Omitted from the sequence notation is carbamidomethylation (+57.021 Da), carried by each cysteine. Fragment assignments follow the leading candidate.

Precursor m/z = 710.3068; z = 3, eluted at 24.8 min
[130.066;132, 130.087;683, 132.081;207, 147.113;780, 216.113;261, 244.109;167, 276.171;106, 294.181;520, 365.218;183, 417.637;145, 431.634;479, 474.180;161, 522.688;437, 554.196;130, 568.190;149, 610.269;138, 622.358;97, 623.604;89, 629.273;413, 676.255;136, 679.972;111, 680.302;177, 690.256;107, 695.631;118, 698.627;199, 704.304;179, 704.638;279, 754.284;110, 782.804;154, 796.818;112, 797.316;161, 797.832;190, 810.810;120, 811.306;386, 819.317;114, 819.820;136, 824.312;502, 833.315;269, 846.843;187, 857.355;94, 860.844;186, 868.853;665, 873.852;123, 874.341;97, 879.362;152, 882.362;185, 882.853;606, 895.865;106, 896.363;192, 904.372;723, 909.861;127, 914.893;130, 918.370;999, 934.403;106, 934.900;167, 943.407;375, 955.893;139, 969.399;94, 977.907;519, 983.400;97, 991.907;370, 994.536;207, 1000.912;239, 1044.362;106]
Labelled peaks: 147.113 [y1], 294.181 [y2], 365.218 [y3], 622.358 [y6], 994.536 [y9], 797.832 [y13 2+], 914.893 [y15 2+], 610.269 [y15 3+], 943.407 [y16 2+], 629.273 [y16 3+], 244.109 [b2], 431.634 [b7 2+], 568.190 [b9 2+], 690.256 [b11 2+], 754.284 [b12 2+], 782.804 [b13 2+], 833.315 [b14 2+], 882.853 [b15 2+], 918.370 [b16 2+], 991.907 [b17 2+], 130.087 [y1-NH3], 276.171 [y2-H2O], 857.355 [y14-H2O 2+], 934.403 [y16-H2O 2+], 934.900 [y16-NH3 2+], 824.312 [b14-H2O 2+], 873.852 [b15-H2O 2+], 874.341 [b15-NH3 2+], 909.861 [b16-NH3 2+], 983.400 [b17-NH3 2+], 216.113 [a2], 704.304 [prec-H2O 3+], 704.638 [prec-NH3 3+]
Match: GWGPHCEICPFQGTVAFK with a calcium ion in place of two protons (+37.947 Da) (unlocalised)
Confidence: 0.90
Organism: Homo sapiens

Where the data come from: The sample is from Homo sapiens. Experimental condition: strain: HEK293T; material: recombinant protein purified from conditioned medium; genotype: wild type; protein: FBN1 C-terminal fragment. Digested with trypsin. Which instrument and fragmentation? Q Exactive and HCD.